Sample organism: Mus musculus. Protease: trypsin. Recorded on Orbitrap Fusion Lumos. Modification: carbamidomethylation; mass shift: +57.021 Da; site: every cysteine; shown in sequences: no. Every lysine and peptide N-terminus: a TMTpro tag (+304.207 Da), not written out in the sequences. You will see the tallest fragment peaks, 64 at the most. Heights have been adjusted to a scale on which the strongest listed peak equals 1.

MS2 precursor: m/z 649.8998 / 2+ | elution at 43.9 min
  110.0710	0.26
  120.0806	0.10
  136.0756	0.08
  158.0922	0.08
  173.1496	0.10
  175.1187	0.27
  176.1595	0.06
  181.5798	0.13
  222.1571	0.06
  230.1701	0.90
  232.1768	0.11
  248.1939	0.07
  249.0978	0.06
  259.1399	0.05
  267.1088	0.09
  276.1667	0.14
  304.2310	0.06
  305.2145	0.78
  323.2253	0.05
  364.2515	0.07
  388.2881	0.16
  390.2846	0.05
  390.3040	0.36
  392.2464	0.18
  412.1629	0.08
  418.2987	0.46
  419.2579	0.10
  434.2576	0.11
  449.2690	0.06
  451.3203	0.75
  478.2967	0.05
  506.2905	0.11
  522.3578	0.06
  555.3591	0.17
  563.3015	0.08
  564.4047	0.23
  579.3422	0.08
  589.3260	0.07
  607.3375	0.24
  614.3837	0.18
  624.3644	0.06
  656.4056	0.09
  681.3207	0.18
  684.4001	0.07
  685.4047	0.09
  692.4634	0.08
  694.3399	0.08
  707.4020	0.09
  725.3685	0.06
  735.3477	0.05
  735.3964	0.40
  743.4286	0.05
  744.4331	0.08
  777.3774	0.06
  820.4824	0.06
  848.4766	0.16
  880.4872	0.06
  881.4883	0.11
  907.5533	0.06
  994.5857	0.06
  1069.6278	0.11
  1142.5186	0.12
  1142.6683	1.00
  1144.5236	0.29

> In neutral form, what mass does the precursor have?
1297.785 Da, i.e. (m/z − 1.00728) × 2.

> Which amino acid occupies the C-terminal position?
K = lysine.

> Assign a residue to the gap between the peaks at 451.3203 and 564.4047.
Spacing 113.0844 -> leucine or isoleucine (L/I), residue mass 113.0841.

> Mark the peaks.
whole tag = 305.2145; y1 = 451.3203; b5 = 735.3964; b4 = 607.3375; y2 = 564.4047; b1 = 392.2464; b6 = 848.4766; b3 = 506.2905; a5 = 707.4020; a4 = 579.3422; y3 = 692.4634; b4-H2O = 589.3260; a1 = 364.2515; y6 = 907.5533; a6 = 820.4824; b2 = 449.2690; a3 = 478.2967

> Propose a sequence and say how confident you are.
SGGTQLK (near certain, 99%)

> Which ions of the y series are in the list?
y1, y2, y3 and y6.

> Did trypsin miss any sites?
No, none.

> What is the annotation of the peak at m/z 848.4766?
m/z 848.4766 is b6: the first 6 residues (SGGTQL), charge 1+.